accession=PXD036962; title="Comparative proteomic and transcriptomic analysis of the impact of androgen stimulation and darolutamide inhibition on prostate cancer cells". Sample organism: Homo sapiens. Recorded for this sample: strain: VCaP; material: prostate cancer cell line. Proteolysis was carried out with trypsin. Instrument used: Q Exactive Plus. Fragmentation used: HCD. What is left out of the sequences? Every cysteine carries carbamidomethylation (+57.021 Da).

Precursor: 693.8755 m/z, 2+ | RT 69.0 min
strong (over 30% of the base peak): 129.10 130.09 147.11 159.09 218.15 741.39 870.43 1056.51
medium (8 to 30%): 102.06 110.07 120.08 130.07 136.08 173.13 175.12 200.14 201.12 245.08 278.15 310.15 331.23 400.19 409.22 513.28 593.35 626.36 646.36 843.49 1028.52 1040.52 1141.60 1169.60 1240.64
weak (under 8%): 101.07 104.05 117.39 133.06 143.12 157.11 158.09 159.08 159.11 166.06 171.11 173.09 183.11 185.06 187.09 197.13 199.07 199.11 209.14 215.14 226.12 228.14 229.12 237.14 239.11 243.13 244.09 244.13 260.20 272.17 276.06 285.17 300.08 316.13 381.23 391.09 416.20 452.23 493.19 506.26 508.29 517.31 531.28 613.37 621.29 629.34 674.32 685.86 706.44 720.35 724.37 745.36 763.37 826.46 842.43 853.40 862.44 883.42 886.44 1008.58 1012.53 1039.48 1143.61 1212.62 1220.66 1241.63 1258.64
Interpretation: RQDLIDEWIAK
Match confidence: very high, 99%
Other contenders: n/a
Calculated mass: 1385.7303 Da | Precursor error: +4.4 ppm | Share of listed intensity explained: 66% | Bond coverage: 9 of 10 | Organism: Homo sapiens | Measured neutral mass: 1385.736 Da
Ions assigned:
m/z 101.07: imm. Q
m/z 102.06: imm. E
m/z 129.10: y1-H2O
m/z 130.09: y1-NH3
m/z 147.11: y1
m/z 159.09: imm. W
m/z 200.14: y2-H2O
m/z 201.12: y2-NH3
m/z 218.15: y2
m/z 229.12: int DL
m/z 244.09: int QD
m/z 245.08: int DE
m/z 285.17: b2
m/z 331.23: y3
m/z 400.19: b3
m/z 513.28: b4
m/z 517.31: y4
m/z 626.36: b5
m/z 646.36: y5
m/z 724.37: b6-NH3
m/z 741.39: b6
m/z 842.43: a7
m/z 853.40: b7-NH3
m/z 870.43: b7
m/z 1028.52: a8
m/z 1039.48: b8-NH3
m/z 1056.51: b8
m/z 1141.60: a9
m/z 1169.60: b9
m/z 1212.62: y10-H2O
m/z 1240.64: b10